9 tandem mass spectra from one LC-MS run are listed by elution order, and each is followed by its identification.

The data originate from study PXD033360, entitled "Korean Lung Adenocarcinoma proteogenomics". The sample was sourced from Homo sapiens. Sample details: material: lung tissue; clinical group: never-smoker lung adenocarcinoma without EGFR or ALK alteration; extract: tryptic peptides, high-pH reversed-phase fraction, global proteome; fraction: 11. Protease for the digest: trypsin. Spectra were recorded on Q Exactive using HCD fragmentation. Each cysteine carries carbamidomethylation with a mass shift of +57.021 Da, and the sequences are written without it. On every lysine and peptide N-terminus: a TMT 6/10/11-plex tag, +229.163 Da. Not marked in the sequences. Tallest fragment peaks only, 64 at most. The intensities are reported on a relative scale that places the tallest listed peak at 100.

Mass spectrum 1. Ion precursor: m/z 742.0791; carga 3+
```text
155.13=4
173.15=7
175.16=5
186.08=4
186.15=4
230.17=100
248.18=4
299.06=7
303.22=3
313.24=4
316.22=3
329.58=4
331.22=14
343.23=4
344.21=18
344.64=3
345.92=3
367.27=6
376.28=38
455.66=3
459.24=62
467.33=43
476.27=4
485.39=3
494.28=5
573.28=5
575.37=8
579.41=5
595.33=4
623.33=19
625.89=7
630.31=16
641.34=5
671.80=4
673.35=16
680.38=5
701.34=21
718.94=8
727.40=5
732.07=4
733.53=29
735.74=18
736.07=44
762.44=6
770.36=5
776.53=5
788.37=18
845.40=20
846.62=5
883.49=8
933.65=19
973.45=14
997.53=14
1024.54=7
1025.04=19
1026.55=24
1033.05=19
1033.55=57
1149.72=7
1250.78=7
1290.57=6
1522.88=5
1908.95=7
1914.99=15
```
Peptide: NDNGASGQTSESIKK with an M+1 precursor
Conf.: near certain
Molecular formula: C84[13C]12H162N23[15N]3O33 | Intensity explained: 62%
Explained peaks:
```text
155.13=4 [?]
173.15=7 [?]
175.16=5 [?]
186.08=4 [?]
186.15=4 [?]
230.17=100 [tag ion]
248.18=4 [?]
299.06=7 [?]
303.22=3 [?]
313.24=4 [?]
316.22=3 [a1]
329.58=4 [?]
331.22=14 [?]
343.23=4 [?]
344.21=18 [b1]
344.64=3 [?]
345.92=3 [?]
367.27=6 [y2++]
376.28=38 [y1]
455.66=3 [?]
459.24=62 [b2]
467.33=43 [y4++]
476.27=4 [?]
485.39=3 [?]
494.28=5 [?]
573.28=5 [b3]
575.37=8 [y6++]
579.41=5 [?]
595.33=4 [?]
623.33=19 [?]
625.89=7 [y7++]
630.31=16 [b4]
641.34=5 [?]
671.80=4 [?]
673.35=16 [a5]
680.38=5 [?]
701.34=21 [b5]
718.94=8 [?]
727.40=5 [?]
732.07=4 [?]
733.53=29 [y2]
735.74=18 [precursor-H2O+++]
736.07=44 [precursor-NH3+++]
762.44=6 [?]
770.36=5 [b6-H2O]
776.53=5 [?]
788.37=18 [b6]
845.40=20 [b7]
846.62=5 [y3]
883.49=8 [?]
933.65=19 [y4]
973.45=14 [b8]
997.53=14 [?]
1024.54=7 [?]
1025.04=19 [?]
1026.55=24 [?]
1033.05=19 [?]
1033.55=57 [?]
1149.72=7 [y6]
1250.78=7 [y7]
1290.57=6 [b11]
1522.88=5 [y10]
1908.95=7 [?]
1914.99=15 [?]
```

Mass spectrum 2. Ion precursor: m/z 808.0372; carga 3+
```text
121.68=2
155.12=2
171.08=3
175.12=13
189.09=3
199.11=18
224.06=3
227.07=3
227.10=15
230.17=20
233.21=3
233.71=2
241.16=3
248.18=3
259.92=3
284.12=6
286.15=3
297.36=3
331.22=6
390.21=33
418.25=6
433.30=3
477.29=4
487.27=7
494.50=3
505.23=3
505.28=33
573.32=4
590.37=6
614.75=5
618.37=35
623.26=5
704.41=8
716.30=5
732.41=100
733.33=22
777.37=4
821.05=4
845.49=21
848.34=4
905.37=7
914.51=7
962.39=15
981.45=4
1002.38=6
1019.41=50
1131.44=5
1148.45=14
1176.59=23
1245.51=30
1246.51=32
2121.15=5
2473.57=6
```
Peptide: TSSLNLSEDPEGGGDNNDSQR with an M+1 precursor
Conf.: near certain
Molecular formula: C92[13C]4H154N29[15N]O43 | Intensity explained: 90%
Explained peaks:
```text
121.68=2 [?]
155.12=2 [?]
171.08=3 [?]
175.12=13 [y1]
189.09=3 [?]
199.11=18 [PE-CO internal]
224.06=3 [?]
227.07=3 [?]
227.10=15 [PE internal]
230.17=20 [tag ion]
233.21=3 [?]
233.71=2 [?]
241.16=3 [?]
248.18=3 [?]
259.92=3 [?]
284.12=6 [PEG internal]
286.15=3 [y2-NH3]
297.36=3 [?]
331.22=6 [b1]
390.21=33 [y3]
418.25=6 [b2]
433.30=3 [?]
477.29=4 [a3]
487.27=7 [b3-H2O]
494.50=3 [?]
505.23=3 [y4]
505.28=33 [b3]
573.32=4 [?]
590.37=6 [a4]
614.75=5 [y12-NH3++]
618.37=35 [b4]
623.26=5 [y12++]
704.41=8 [a5]
716.30=5 [y6-NH3]
732.41=100 [b5]
733.33=22 [y6]
777.37=4 [?]
821.05=4 [?]
845.49=21 [b6]
848.34=4 [y7]
905.37=7 [y8]
914.51=7 [b7-H2O]
962.39=15 [y9]
981.45=4 [?]
1002.38=6 [y10-NH3]
1019.41=50 [y10]
1131.44=5 [y11-NH3]
1148.45=14 [y11]
1176.59=23 [b9]
1245.51=30 [y12]
1246.51=32 [y12 iso1]
2121.15=5 [?]
2473.57=6 [?]
```

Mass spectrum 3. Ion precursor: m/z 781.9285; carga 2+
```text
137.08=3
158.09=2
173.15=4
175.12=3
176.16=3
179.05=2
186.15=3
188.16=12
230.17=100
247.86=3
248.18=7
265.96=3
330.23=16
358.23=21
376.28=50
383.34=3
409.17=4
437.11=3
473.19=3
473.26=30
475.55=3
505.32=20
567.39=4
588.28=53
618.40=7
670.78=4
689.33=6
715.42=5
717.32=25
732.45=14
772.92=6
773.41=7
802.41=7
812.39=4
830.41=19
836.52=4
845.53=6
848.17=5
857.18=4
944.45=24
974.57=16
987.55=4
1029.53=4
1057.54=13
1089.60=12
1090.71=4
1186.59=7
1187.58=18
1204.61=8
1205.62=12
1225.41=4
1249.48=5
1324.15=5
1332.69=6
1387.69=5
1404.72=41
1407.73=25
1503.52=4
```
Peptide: QDDELNLEK with an M+1 precursor
Conf.: near certain
Molecular formula: C61[13C]8H114N14[15N]2O24 | Intensity explained: 70%
Explained peaks:
```text
137.08=3 [?]
158.09=2 [?]
173.15=4 [?]
175.12=3 [?]
176.16=3 [?]
179.05=2 [?]
186.15=3 [?]
188.16=12 [?]
230.17=100 [tag ion]
247.86=3 [?]
248.18=7 [?]
265.96=3 [?]
330.23=16 [a1]
358.23=21 [b1]
376.28=50 [y1]
383.34=3 [?]
409.17=4 [?]
437.11=3 [?]
473.19=3 [DDEL internal]
473.26=30 [b2]
475.55=3 [?]
505.32=20 [y2]
567.39=4 [?]
588.28=53 [b3]
618.40=7 [y3]
670.78=4 [?]
689.33=6 [a4]
715.42=5 [y4-NH3]
717.32=25 [b4]
732.45=14 [y4]
772.92=6 [precursor-NH3++]
773.41=7 [?]
802.41=7 [a5]
812.39=4 [?]
830.41=19 [b5]
836.52=4 [?]
845.53=6 [y5]
848.17=5 [?]
857.18=4 [?]
944.45=24 [b6]
974.57=16 [y6]
987.55=4 [?]
1029.53=4 [a7]
1057.54=13 [b7]
1089.60=12 [y7]
1090.71=4 [?]
1186.59=7 [b8]
1187.58=18 [b8 iso1]
1204.61=8 [?]
1205.62=12 [?]
1225.41=4 [?]
1249.48=5 [?]
1324.15=5 [?]
1332.69=6 [?]
1387.69=5 [?]
1404.72=41 [?]
1407.73=25 [?]
1503.52=4 [?]
```

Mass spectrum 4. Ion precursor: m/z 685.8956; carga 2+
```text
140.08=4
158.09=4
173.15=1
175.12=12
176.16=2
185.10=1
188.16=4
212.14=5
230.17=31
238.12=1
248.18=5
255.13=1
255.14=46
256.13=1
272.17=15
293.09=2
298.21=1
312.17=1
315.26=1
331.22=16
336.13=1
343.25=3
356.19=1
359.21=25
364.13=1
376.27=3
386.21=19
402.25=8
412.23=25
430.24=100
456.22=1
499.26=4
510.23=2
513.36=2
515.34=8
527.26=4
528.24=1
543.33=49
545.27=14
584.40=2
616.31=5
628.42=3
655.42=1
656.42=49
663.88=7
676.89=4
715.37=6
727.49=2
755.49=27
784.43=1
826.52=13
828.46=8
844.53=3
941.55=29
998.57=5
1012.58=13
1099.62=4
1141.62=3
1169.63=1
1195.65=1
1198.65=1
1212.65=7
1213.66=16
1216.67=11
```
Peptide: EALLVAN[Deamidated]GTPR
Conf.: near certain
Molecular formula: C57[13C]4H104N15[15N]O19 | Intensity explained: 82%
Explained peaks:
```text
140.08=4 [?]
158.09=4 [y1-NH3]
173.15=1 [?]
175.12=12 [y1]
176.16=2 [?]
185.10=1 [?]
188.16=4 [?]
212.14=5 [?]
230.17=31 [tag ion]
238.12=1 [GTP-H2O internal]
248.18=5 [?]
255.13=1 [?]
255.14=46 [y2-NH3]
256.13=1 [GTP internal]
272.17=15 [y2]
293.09=2 [?]
298.21=1 [ALL internal]
312.17=1 [?]
315.26=1 [?]
331.22=16 [a1]
336.13=1 [?]
343.25=3 [?]
356.19=1 [y3-NH3]
359.21=25 [b1]
364.13=1 [?]
376.27=3 [?]
386.21=19 [?]
402.25=8 [a2]
412.23=25 [y4-H2O]
430.24=100 [y4]
456.22=1 [?]
499.26=4 [?]
510.23=2 [?]
513.36=2 [?]
515.34=8 [a3]
527.26=4 [y5-H2O]
528.24=1 [y5-NH3]
543.33=49 [b3]
545.27=14 [y5]
584.40=2 [?]
616.31=5 [y6]
628.42=3 [a4]
655.42=1 [?]
656.42=49 [b4]
663.88=7 [?]
676.89=4 [precursor-H2O++]
715.37=6 [y7]
727.49=2 [a5]
755.49=27 [b5]
784.43=1 [?]
826.52=13 [b6]
828.46=8 [y8]
844.53=3 [?]
941.55=29 [b7]
998.57=5 [b8]
1012.58=13 [y10]
1099.62=4 [b9]
1141.62=3 [?]
1169.63=1 [?]
1195.65=1 [?]
1198.65=1 [?]
1212.65=7 [?]
1213.66=16 [?]
1216.67=11 [?]
```

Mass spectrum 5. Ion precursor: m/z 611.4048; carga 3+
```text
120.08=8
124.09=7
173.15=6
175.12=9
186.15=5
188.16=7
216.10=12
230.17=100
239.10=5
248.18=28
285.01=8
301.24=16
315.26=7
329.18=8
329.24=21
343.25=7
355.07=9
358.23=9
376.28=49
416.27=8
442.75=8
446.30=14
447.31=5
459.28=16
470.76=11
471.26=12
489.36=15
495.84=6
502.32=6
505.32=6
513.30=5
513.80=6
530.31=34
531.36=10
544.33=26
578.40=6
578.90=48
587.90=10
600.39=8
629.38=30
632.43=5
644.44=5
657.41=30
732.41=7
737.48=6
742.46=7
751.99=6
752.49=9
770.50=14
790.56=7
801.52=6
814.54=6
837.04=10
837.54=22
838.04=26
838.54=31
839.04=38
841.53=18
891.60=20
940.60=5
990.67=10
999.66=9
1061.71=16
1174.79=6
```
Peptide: VSQLLAVTGKK with an M+1 precursor
Conf.: near certain
Molecular formula: C75[13C]12H154N17[15N]3O21 | Intensity explained: 50%
Explained peaks:
```text
120.08=8 [?]
124.09=7 [?]
173.15=6 [?]
175.12=9 [?]
186.15=5 [?]
188.16=7 [?]
216.10=12 [?]
230.17=100 [tag ion]
239.10=5 [?]
248.18=28 [?]
285.01=8 [?]
301.24=16 [a1]
315.26=7 [?]
329.18=8 [SQL internal]
329.24=21 [b1]
343.25=7 [?]
355.07=9 [?]
358.23=9 [?]
376.28=49 [y1]
416.27=8 [b2]
442.75=8 [?]
446.30=14 [y4++]
447.31=5 [?]
459.28=16 [?]
470.76=11 [?]
471.26=12 [?]
489.36=15 [?]
495.84=6 [y5++]
502.32=6 [?]
505.32=6 [?]
513.30=5 [?]
513.80=6 [?]
530.31=34 [?]
531.36=10 [y6++]
544.33=26 [b3]
578.40=6 [?]
578.90=48 [y7-H2O++]
587.90=10 [y7++]
600.39=8 [?]
629.38=30 [?]
632.43=5 [?]
644.44=5 [y8++]
657.41=30 [b4]
732.41=7 [?]
737.48=6 [?]
742.46=7 [?]
751.99=6 [y10++]
752.49=9 [b5-H2O]
770.50=14 [b5]
790.56=7 [y3]
801.52=6 [?]
814.54=6 [?]
837.04=10 [?]
837.54=22 [?]
838.04=26 [?]
838.54=31 [?]
839.04=38 [?]
841.53=18 [b6]
891.60=20 [y4]
940.60=5 [b7]
990.67=10 [y5]
999.66=9 [?]
1061.71=16 [y6]
1174.79=6 [y7]
```

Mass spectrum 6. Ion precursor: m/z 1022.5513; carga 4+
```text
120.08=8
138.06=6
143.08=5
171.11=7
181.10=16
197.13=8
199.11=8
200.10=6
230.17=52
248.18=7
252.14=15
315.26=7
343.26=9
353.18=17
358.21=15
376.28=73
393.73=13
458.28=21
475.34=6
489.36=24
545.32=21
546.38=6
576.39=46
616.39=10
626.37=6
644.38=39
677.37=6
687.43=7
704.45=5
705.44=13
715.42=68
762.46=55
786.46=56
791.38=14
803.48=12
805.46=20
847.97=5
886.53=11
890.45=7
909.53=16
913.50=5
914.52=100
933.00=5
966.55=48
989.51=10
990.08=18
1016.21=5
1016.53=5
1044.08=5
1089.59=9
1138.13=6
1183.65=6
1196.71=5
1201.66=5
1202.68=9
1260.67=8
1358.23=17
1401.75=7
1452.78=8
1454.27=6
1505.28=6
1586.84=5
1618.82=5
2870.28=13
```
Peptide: IDSVAAQPTATSPVVYTRPAISSFSSSGIGFGESLK with an M+1 precursor
Conf.: near certain
Molecular formula: C177[13C]8H295N43[15N]2O58 | Intensity explained: 73%
Explained peaks:
```text
120.08=8 [immonium F]
138.06=6 [?]
143.08=5 [AA internal]
171.11=7 [VA internal]
181.10=16 [PT-H2O internal]
197.13=8 [PV internal]
199.11=8 [PT internal]
200.10=6 [AQ internal]
230.17=52 [tag ion]
248.18=7 [?]
252.14=15 [?]
315.26=7 [a1]
343.26=9 [b1]
353.18=17 [?]
358.21=15 [?]
376.28=73 [y1]
393.73=13 [?]
458.28=21 [b2]
475.34=6 [?]
489.36=24 [y2]
545.32=21 [b3]
546.38=6 [?]
576.39=46 [y3]
616.39=10 [a4]
626.37=6 [b4-H2O]
644.38=39 [b4]
677.37=6 [?]
687.43=7 [y4-H2O]
704.45=5 [?]
705.44=13 [y4]
715.42=68 [b5]
762.46=55 [y5]
786.46=56 [b6]
791.38=14 [?]
803.48=12 [?]
805.46=20 [?]
847.97=5 [?]
886.53=11 [a7]
890.45=7 [?]
909.53=16 [y6]
913.50=5 [?]
914.52=100 [b7]
933.00=5 [?]
966.55=48 [y7]
989.51=10 [?]
990.08=18 [?]
1016.21=5 [?]
1016.53=5 [?]
1044.08=5 [b18++]
1089.59=9 [?]
1138.13=6 [?]
1183.65=6 [b10]
1196.71=5 [?]
1201.66=5 [?]
1202.68=9 [?]
1260.67=8 [?]
1358.23=17 [y24++]
1401.75=7 [y25++]
1452.78=8 [?]
1454.27=6 [?]
1505.28=6 [?]
1586.84=5 [y29++]
1618.82=5 [?]
2870.28=13 [?]
```

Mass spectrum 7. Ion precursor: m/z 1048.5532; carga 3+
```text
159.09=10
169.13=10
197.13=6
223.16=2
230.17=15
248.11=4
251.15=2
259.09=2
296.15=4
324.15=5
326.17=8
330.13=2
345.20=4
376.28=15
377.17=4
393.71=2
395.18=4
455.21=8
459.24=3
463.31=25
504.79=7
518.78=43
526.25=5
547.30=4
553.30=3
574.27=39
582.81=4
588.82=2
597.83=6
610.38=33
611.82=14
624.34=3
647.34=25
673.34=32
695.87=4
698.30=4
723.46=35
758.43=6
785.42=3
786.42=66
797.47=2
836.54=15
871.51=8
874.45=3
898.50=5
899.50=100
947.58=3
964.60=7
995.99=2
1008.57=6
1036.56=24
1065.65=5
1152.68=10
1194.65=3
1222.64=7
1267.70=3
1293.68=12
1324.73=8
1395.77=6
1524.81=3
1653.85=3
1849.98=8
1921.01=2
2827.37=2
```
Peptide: DNDVLLHWAPVEEAGDSTQILFSK with an M+1 precursor
Conf.: near certain
Molecular formula: C136[13C]8H222N32[15N]2O44 | Intensity explained: 92%
Explained peaks:
```text
159.09=10 [immonium W]
169.13=10 [PV-CO internal]
197.13=6 [PV internal]
223.16=2 [LH-CO internal]
230.17=15 [tag ion]
248.11=4 [?]
251.15=2 [LH internal]
259.09=2 [EE internal]
296.15=4 [HW-CO internal]
324.15=5 [HW internal]
326.17=8 [PVE internal]
330.13=2 [EEA internal]
345.20=4 [b1]
376.28=15 [y1]
377.17=4 [?]
393.71=2 [?]
395.18=4 [HWA internal]
455.21=8 [PVEE internal]
459.24=3 [b2]
463.31=25 [y2]
504.79=7 [?]
518.78=43 [b7++]
526.25=5 [PVEEA internal]
547.30=4 [?]
553.30=3 [?]
574.27=39 [b3]
582.81=4 [?]
588.82=2 [?]
597.83=6 [?]
610.38=33 [y3]
611.82=14 [b8++]
624.34=3 [?]
647.34=25 [b9++]
673.34=32 [b4]
695.87=4 [b10++]
698.30=4 [?]
723.46=35 [y4]
758.43=6 [a5]
785.42=3 [?]
786.42=66 [b5]
797.47=2 [?]
836.54=15 [y5]
871.51=8 [a6]
874.45=3 [b13++]
898.50=5 [?]
899.50=100 [b6]
947.58=3 [y6-NH3]
964.60=7 [y6]
995.99=2 [b16++]
1008.57=6 [a7]
1036.56=24 [b7]
1065.65=5 [y7]
1152.68=10 [y8]
1194.65=3 [a8]
1222.64=7 [b8]
1267.70=3 [y9]
1293.68=12 [b9]
1324.73=8 [y10]
1395.77=6 [y11]
1524.81=3 [y12]
1653.85=3 [y13]
1849.98=8 [y15]
1921.01=2 [y16]
2827.37=2 [?]
```

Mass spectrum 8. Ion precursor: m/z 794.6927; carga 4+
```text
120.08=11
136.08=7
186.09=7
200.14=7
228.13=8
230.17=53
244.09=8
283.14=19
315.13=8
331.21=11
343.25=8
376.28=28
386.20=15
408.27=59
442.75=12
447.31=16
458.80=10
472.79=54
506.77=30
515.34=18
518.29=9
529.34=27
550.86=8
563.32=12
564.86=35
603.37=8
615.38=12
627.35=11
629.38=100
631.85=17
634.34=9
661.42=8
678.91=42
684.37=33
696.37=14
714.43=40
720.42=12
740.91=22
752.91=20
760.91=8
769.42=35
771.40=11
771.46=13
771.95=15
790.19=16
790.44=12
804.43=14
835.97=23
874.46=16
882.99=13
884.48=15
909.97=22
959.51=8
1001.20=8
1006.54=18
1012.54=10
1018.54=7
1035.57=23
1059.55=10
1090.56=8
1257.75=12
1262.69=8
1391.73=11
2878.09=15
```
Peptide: LKDEIAEVANEIENLGSTEERK with an M+1 precursor
Conf.: near certain
Molecular formula: C128[13C]12H235N32[15N]3O47 | Intensity explained: 62%
Explained peaks:
```text
120.08=11 [?]
136.08=7 [?]
186.09=7 [AN internal]
200.14=7 [NL-CO internal]
228.13=8 [NL internal]
230.17=53 [tag ion]
244.09=8 [NE internal]
283.14=19 [?]
315.13=8 [ANE internal]
331.21=11 [y3++]
343.25=8 [b1]
376.28=28 [y1]
386.20=15 [?]
408.27=59 [b3++]
442.75=12 [?]
447.31=16 [?]
458.80=10 [?]
472.79=54 [b4++]
506.77=30 [?]
515.34=18 [?]
518.29=9 [y7++]
529.34=27 [b5++]
550.86=8 [?]
563.32=12 [?]
564.86=35 [b6++]
603.37=8 [?]
615.38=12 [?]
627.35=11 [?]
629.38=100 [b7++]
631.85=17 [y9++]
634.34=9 [?]
661.42=8 [y3]
678.91=42 [b8++]
684.37=33 [?]
696.37=14 [y10++]
714.43=40 [b9++]
720.42=12 [?]
740.91=22 [?]
752.91=20 [y11++]
760.91=8 [?]
769.42=35 [?]
771.40=11 [?]
771.46=13 [?]
771.95=15 [?]
790.19=16 [precursor-NH3++++]
790.44=12 [precursor-NH3++++ iso1]
804.43=14 [?]
835.97=23 [b11++]
874.46=16 [y13++]
882.99=13 [?]
884.48=15 [?]
909.97=22 [y14++]
959.51=8 [y15++]
1001.20=8 [?]
1006.54=18 [?]
1012.54=10 [?]
1018.54=7 [y7-NH3]
1035.57=23 [y7]
1059.55=10 [y17++]
1090.56=8 [?]
1257.75=12 [b7]
1262.69=8 [y9]
1391.73=11 [y10]
2878.09=15 [?]
```

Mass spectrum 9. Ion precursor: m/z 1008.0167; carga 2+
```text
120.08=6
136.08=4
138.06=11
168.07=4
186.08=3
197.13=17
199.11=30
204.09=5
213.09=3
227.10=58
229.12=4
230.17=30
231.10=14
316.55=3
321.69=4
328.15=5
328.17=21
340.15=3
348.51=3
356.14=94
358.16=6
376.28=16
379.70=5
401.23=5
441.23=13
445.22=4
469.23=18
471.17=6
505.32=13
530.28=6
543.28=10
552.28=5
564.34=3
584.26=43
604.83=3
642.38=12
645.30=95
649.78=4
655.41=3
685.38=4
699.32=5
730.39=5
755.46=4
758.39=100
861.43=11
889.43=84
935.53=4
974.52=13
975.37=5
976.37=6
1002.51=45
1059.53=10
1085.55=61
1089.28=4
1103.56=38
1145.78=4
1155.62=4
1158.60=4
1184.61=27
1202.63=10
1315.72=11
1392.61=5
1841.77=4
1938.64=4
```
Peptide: GNEDIMITVIPEEIDP with an M+1 precursor
Conf.: near certain
Molecular formula: C85[13C]4H145N18[15N]O31S | Intensity explained: 77%
Explained peaks:
```text
120.08=6 [?]
136.08=4 [?]
138.06=11 [?]
168.07=4 [?]
186.08=3 [?]
197.13=17 [?]
199.11=30 [PE-CO internal]
204.09=5 [?]
213.09=3 [y2-H2O]
227.10=58 [PE internal]
229.12=4 [DI internal]
230.17=30 [tag ion]
231.10=14 [y2]
316.55=3 [?]
321.69=4 [?]
328.15=5 [?]
328.17=21 [?]
340.15=3 [EDI-H2O internal]
348.51=3 [?]
356.14=94 [PEE internal]
358.16=6 [EDI internal]
376.28=16 [?]
379.70=5 [?]
401.23=5 [b2]
441.23=13 [?]
445.22=4 [?]
469.23=18 [IPEE internal]
471.17=6 [?]
505.32=13 [?]
530.28=6 [b3]
543.28=10 [?]
552.28=5 [?]
564.34=3 [?]
584.26=43 [y5-H2O]
604.83=3 [?]
642.38=12 [?]
645.30=95 [b4]
649.78=4 [?]
655.41=3 [?]
685.38=4 [?]
699.32=5 [y6]
730.39=5 [a5]
755.46=4 [?]
758.39=100 [b5]
861.43=11 [a6]
889.43=84 [b6]
935.53=4 [?]
974.52=13 [a7]
975.37=5 [?]
976.37=6 [?]
1002.51=45 [b7]
1059.53=10 [?]
1085.55=61 [b8-H2O]
1089.28=4 [?]
1103.56=38 [b8]
1145.78=4 [?]
1155.62=4 [?]
1158.60=4 [?]
1184.61=27 [b9-H2O]
1202.63=10 [b9]
1315.72=11 [b10]
1392.61=5 [?]
1841.77=4 [?]
1938.64=4 [?]
```